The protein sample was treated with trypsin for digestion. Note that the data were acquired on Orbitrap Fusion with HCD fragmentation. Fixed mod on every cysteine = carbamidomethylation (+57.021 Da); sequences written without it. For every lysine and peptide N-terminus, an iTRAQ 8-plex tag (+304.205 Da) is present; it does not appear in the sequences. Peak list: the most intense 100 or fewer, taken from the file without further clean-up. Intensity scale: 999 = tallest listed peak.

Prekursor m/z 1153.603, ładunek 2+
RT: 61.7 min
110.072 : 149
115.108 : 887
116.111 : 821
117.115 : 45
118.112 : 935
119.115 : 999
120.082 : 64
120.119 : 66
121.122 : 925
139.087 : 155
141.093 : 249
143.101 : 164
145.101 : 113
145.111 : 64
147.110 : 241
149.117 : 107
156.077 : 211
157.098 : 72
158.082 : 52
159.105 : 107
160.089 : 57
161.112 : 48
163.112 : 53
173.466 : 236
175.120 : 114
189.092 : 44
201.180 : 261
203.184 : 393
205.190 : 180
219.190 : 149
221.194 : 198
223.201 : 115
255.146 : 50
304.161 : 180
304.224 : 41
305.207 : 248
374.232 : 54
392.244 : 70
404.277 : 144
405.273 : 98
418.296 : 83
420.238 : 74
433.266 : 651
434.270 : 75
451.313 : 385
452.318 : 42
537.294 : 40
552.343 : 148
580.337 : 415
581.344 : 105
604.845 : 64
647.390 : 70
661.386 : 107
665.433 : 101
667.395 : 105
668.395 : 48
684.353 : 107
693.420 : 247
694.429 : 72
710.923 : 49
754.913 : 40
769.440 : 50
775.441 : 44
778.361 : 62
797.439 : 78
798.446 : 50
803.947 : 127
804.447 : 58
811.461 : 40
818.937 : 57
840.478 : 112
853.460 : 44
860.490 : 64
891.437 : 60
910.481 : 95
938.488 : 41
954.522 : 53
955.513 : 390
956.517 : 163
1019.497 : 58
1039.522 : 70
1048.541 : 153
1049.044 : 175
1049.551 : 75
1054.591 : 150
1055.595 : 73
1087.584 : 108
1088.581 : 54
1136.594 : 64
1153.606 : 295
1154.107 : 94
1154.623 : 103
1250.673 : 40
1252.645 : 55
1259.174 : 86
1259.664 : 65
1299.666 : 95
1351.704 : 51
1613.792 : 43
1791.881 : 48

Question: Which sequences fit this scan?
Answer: QFIFDVVNEGGESEK
Estimated probability: 99%

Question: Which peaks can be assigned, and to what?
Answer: [(451.313, "y1"), (667.395, "y3"), (853.460, "y5"), (910.481, "y6"), (1039.522, "y7"), (1252.645, "y9"), (1351.704, "y10"), (1613.792, "y12"), (433.266, "b1"), (580.337, "b2"), (693.420, "b3"), (840.478, "b4"), (955.513, "b5"), (1054.591, "b6"), (938.488, "b5-NH3"), (1250.673, "b8-NH3"), (405.273, "a1"), (552.343, "a2"), (665.433, "a3"), (1153.606, "precursor²⁺"), (115.108, "tag reporter"), (116.111, "tag reporter"), (117.115, "tag reporter"), (118.112, "tag reporter"), (119.115, "tag reporter"), (120.119, "tag reporter"), (121.122, "tag reporter"), (434.270, "b1 iso1"), (452.318, "y1 iso1"), (581.344, "b2 iso1"), (668.395, "y3 iso1"), (694.429, "b3 iso1"), (956.517, "b5 iso1"), (1055.595, "b6 iso1"), (1154.107, "precursor²⁺ iso1")]

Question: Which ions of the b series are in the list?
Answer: b1, b2, b3, b4, b5 and b6.

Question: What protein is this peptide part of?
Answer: Ryanodine receptor 1 (RYR1, P16960), residues 4211 to 4225; the same sequence is also encoded elsewhere (other genes: 3).

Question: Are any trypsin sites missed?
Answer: Missed cleavages: none.